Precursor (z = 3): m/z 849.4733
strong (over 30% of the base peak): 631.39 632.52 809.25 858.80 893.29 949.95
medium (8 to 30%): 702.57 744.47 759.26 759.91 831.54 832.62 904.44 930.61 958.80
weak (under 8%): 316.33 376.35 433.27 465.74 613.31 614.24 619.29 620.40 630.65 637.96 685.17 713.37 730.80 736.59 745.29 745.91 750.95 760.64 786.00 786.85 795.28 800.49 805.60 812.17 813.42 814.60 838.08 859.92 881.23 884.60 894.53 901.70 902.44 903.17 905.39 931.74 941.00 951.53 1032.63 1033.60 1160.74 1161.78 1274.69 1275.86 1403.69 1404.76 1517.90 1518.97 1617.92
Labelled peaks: y4 631.39; b15-H2O++ 949.95; b12++ 809.25; b13++ 858.80; b14-H2O++ 893.29; y4 isotope 632.52; y6 831.54; b9++ 702.57; b15++ 958.80; b5 904.44; y7 930.61; b11++ 759.26; y5 744.47; y6 isotope 832.62; b14++ 902.44; y7 isotope 931.74; b4 805.60; b5 isotope 905.39; b7 1160.74; b3 619.29; b6 1032.63; y4++ 316.33; b7 isotope 1161.78; y4-H2O 613.31; y5 isotope 745.29; b9 1403.69; b3 isotope 620.40
ID: (+229.16)-FLEWVQQNEGGVVSLPTGK(+229.16)
How sure: high
Modifications: a TMT 6/10/11-plex tag on the N-terminus and a TMT 6/10/11-plex tag on K19
Error: +1.4 ppm
Share of listed intensity explained: 83%
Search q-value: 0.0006
From protein: Glucosamine-6-phosphate deaminase (PAPYR_5649, A0ABQ8UHG3)
Taxon: Paratrimastix pyriformis

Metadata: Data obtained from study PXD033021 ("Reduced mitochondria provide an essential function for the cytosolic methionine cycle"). Species sampled: Paratrimastix pyriformis. The sample: material: cells; tmt channels: differential centrifugation subcellular fractions (LOPIT). The digesting enzyme was trypsin. Instrument: Orbitrap Fusion (fragmentation by CID). Fragment tolerance: 0.5 m/z.